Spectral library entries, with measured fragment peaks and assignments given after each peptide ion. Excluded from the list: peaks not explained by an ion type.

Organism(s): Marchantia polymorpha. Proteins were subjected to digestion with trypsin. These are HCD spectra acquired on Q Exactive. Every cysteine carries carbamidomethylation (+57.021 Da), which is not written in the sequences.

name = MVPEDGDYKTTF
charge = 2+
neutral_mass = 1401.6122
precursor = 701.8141
"104.053","23" "immonium M"
"120.081","40" "immonium F"
"136.076","32" "immonium Y"
"166.087","21" "y1"
"203.122","82" "a2"
"231.118","11" "b2"
"249.124","12" "y2-H2O"
"267.135","17" "y2"
"342.132","19" "int. PED"
"514.181","27" "int. PEDGD"
"577.759","13" "y10-H2O^2"
"586.760","100" "y10^2"
"659.339","12" "y5"
"946.412","18" "y8"
"1075.462","15" "y9"
"1172.493","23" "y10"
$$$$
Confidence: secure

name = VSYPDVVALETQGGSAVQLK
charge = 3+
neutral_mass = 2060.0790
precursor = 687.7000
"101.071","15" "immonium Q"
"102.055","23" "immonium E"
"129.102","47" "y1-H2O"
"130.086","7" "y1-NH3"
"136.076","100" "immonium Y"
"147.113","23" "y1"
"157.134","10" "int. AL-CO"
"159.113","14" "a2"
"169.098","7" "b2-H2O"
"185.093","8" "int. PD-CO"
"185.129","11" "int. AL"
"187.107","23" "b2"
"213.087","30" "int. PD"
"215.140","15" "int. LE-CO"
"228.135","8" "int. VQ"
"230.113","21" "int. TQ"
"231.098","17" "int. ET"
"242.149","9" "int. QL"
"243.134","11" "int. LE"
"244.165","22" "y4^2"
"258.146","13" "int. SAV"
"260.197","9" "y2"
"312.155","26" "int. PDV"
"332.160","19" "b3-H2O"
"371.231","10" "y3-NH3"
"388.255","18" "y3"
"411.221","10" "int. PDVV"
"435.242","9" "y9-H2O^2"
"482.262","14" "int. PDVVA"
"487.326","16" "y4"
"544.241","13" "b5-H2O"
"643.308","14" "b6-H2O"
"661.324","8" "b6"
"702.412","18" "y7"
"759.435","66" "y8"
"831.416","14" "b8"
"870.457","12" "y9-NH3"
"887.484","14" "y9"
"988.535","17" "y10"
"1117.585","9" "y11"
$$$$
Confidence: secure

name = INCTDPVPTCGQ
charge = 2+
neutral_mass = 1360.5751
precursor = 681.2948
"101.071","7" "immonium Q"
"130.050","8" "y1-NH3"
"133.044","12" "immonium C(cam)"
"147.077","20" "y1"
"187.072","9" "y2-NH3"
"204.098","15" "y2"
"228.135","10" "b2"
"341.128","10" "int. PTC-H2O"
"347.102","6" "y3-NH3"
"359.140","10" "int. PTC"
"364.130","31" "y3"
"377.114","11" "int. CTD"
"388.165","7" "b3"
"416.163","11" "int. PTCG"
"465.177","6" "y4"
"491.158","9" "int. NCTD"
"544.219","7" "y5-H2O"
"562.230","100" "y5"
"604.241","6" "b5"
"758.343","8" "y7"
"783.330","7" "b7-NH3"
"800.361","24" "b7"
$$$$
Confidence: secure

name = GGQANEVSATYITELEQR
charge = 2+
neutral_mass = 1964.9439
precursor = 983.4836
"101.072","42" "immonium Q"
"136.076","20" "immonium Y"
"175.120","27" "y1"
"243.109","66" "b3"
"303.179","23" "y2"
"314.148","31" "b4"
"315.130","14" "int. ANE"
"343.162","27" "int. NEV"
"411.164","29" "b5-NH3"
"540.207","43" "b6-NH3"
"545.302","16" "y4"
"557.230","15" "b6"
"638.280","15" "b7-H2O"
"639.273","26" "b7-NH3"
"775.391","49" "y6"
"888.471","41" "y7"
"1051.549","22" "y8"
"1152.579","33" "y9"
"1223.615","46" "y10"
"1310.669","100" "y11"
"1409.714","31" "y12"
$$$$
Confidence: secure